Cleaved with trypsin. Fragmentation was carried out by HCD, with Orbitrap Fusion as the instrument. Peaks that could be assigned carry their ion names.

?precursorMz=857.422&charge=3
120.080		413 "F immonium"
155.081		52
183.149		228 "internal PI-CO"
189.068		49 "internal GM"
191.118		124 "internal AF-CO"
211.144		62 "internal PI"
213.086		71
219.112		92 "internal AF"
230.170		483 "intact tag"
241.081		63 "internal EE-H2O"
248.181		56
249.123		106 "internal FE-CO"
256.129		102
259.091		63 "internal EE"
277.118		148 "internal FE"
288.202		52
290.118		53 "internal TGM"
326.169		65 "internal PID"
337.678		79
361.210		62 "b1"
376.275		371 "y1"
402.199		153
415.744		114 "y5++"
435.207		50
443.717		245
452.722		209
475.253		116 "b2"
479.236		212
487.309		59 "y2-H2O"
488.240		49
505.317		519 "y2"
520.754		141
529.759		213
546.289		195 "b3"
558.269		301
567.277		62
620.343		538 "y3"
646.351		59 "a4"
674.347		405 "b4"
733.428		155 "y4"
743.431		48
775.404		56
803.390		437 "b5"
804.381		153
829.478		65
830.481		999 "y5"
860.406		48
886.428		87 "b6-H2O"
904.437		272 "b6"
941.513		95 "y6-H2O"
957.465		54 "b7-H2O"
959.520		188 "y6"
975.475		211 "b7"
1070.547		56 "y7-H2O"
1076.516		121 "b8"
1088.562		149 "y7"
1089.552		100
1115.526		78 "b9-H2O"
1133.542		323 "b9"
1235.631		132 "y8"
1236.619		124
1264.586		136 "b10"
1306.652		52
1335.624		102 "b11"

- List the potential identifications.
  {"(tmt)-MNAQETATGMAFEEPIDEK(tmt)": "confident"}